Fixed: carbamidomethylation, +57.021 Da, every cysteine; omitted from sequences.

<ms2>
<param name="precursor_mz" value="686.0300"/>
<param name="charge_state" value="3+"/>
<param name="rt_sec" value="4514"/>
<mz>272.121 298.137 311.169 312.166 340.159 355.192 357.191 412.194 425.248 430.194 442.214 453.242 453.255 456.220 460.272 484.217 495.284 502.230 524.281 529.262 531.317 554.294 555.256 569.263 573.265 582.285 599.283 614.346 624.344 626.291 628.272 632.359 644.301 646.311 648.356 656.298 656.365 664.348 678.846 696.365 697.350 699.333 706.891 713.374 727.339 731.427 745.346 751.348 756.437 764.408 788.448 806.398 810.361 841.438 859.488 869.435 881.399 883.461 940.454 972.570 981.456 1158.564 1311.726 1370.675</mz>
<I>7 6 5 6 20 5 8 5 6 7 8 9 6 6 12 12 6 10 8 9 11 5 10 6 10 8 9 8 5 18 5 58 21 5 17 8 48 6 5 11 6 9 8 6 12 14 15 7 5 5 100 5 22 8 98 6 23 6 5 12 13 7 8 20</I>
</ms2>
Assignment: ESVWAATPGGQLAGVTAAEIK
Reliability: firm
Mods: none | Elemental formula: C91H146N24O30 | Precursor mass error: +2.2 ppm | Order not fixed by the main ion series: E1-W4, P8-Q11, A18-K21
Ion assignments: b3-H2O+ (298.137), internal PGGQ (340.159), internal VWA (357.191), internal PGGQL (453.242), y4+ (460.272), b4-H2O+ (484.217), b4+ (502.230), internal PGGQLA (524.281), y5+ (531.317), b5-H2O+ (555.256), b5+ (573.265), y6-H2O+ (614.346), b6-H2O+ (626.291), y6+ (632.359), b6+ (644.301), y14++ (656.365), y15++ (706.891), b7-H2O+ (727.339), y7+ (731.427), b7+ (745.346), y8+ (788.448), y9+ (859.488), y10+ (972.570), y14+ (1311.726)

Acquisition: The digesting enzyme was trypsin. The mass spectrometer used for acquisition was timsTOF Pro.